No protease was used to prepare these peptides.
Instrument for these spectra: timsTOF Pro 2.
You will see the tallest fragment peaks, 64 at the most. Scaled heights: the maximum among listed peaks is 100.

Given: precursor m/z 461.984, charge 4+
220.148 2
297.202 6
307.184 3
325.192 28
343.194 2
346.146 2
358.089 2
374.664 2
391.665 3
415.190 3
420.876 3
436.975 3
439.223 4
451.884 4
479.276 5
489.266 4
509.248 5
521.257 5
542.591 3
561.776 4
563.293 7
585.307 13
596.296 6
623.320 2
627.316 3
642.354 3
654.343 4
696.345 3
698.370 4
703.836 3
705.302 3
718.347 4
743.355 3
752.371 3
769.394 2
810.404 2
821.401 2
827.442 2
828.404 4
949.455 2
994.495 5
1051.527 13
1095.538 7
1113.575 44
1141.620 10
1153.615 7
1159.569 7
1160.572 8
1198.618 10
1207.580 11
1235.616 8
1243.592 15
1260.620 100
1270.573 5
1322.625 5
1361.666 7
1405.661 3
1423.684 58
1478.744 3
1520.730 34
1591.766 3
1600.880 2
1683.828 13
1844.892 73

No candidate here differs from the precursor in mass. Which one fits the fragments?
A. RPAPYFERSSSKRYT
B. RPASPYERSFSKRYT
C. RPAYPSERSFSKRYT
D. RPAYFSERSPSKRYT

A, peptide RPAPYFERSSSKRYT. Matched fragment ions of the b and y series: 14 for A, 7 for B, 10 for C and 7 for D.

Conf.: 0.99
Peak identities:
a3: 297.202
b3-H2O: 307.184
b3: 325.192
y10 3+: 420.876
y3: 439.223
b8 2+: 509.248
b5: 585.307
b10 2+: 596.296
y5: 654.343
b12 2+: 703.836
y12-NH3 2+: 752.371
y7-H2O: 810.404
y7: 828.404
y9-H2O: 1095.538
y9: 1113.575
y10-NH3: 1243.592
y10: 1260.620
y11-H2O: 1405.661
y11: 1423.684
y12: 1520.730
y13: 1591.766
precursor: 1844.892